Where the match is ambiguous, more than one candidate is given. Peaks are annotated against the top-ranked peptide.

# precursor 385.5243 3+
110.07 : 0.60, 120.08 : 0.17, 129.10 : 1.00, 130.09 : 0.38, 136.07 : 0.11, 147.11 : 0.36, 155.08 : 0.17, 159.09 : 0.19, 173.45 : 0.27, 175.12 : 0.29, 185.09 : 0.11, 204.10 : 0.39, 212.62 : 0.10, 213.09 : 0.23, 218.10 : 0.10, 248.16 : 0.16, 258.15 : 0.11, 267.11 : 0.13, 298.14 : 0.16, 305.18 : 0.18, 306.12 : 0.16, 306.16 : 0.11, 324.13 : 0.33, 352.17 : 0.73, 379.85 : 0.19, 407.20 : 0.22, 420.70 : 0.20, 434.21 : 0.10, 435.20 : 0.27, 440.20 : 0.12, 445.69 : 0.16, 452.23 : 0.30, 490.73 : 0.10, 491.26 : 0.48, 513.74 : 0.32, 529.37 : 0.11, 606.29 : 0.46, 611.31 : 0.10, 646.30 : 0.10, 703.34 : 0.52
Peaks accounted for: 147.11: y1 +K | 248.16: y2 +T | 305.18: y3 +G | 491.26: y4 +W | 606.29: y5 +D | 703.34: y6 +P | 352.17: y6++ | 420.70: y7++ +H | 513.74: y9++ +GE | 452.23: b4 | 129.10: y1-H2O | 130.09: y1-NH3 | 298.14: b3-NH3 | 434.21: b4-H2O | 435.20: b4-NH3 | 218.10: b4-NH3++ | 646.30: b6-H2O | 445.69: b8-NH3++ | 379.85: parent-NH3+++ | 185.09: internal PD-CO | 213.09: internal PD | 267.11: internal EH | 110.07: immonium H | 159.09: immonium W
Peptide candidates:
  KGEHPDWGTK | 99%
Elemental formula: C51H75N15O16; Calculated mass: 1153.5516 Da; Share of listed intensity explained: 72%; Backbone bonds with an ion: 8 of 9; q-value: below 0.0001; Precursor neutral mass: 1153.551 Da; Stretches of unproven order: G2-E3

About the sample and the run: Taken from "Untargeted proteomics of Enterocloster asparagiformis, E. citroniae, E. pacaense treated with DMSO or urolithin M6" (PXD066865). Experimental condition: material: cell lysate; treatment: vehicle (DMSO); time: 4 h. enzyme=trypsin. The instrument used was Orbitrap Fusion.